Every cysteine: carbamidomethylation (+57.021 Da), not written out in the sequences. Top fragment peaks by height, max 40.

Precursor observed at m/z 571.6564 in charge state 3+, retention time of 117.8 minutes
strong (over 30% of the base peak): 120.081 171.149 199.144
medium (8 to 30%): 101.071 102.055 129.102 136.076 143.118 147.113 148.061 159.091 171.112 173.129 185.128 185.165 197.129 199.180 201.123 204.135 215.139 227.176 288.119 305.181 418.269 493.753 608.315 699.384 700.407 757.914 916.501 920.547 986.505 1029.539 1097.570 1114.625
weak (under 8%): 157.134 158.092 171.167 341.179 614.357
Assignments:
- a2+, 171.15
- imm F, 120.08
- b2+, 199.14
- y14++, 757.91
- y1-H2O+, 129.10
- y10+, 1114.63
- y3+, 305.18
- y2+, 204.14
- int IL-CO, 199.18
- y4-NH3++, 201.12
- int TI, 215.14
- int IL, 227.18
- y1+, 147.11
- imm E, 102.06
- int DAT, 288.12
- y8+, 920.55
- y4+, 418.27
- int IG-CO, 143.12
- int TI-H2O, 197.13
- y13++, 700.41
- int IG, 171.11
- y11++, 614.36
Putative peptide: VVDATIGHFILEITGK
Match probability: 0.99
Other candidates: none
Elemental formula: C79H129N19O23; Bonds covered: 9 of 15; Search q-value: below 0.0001; Protein: Acetolactate synthase small subunit (ilvH, Q1ME95); Location: 141-156; Residues the ladder does not order: A4-T5, G7-H8, F9-E12

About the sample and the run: Enzymatic digestion was performed using trypsin. Fragmentation by HCD; spectra measured on Orbitrap Exploris 480.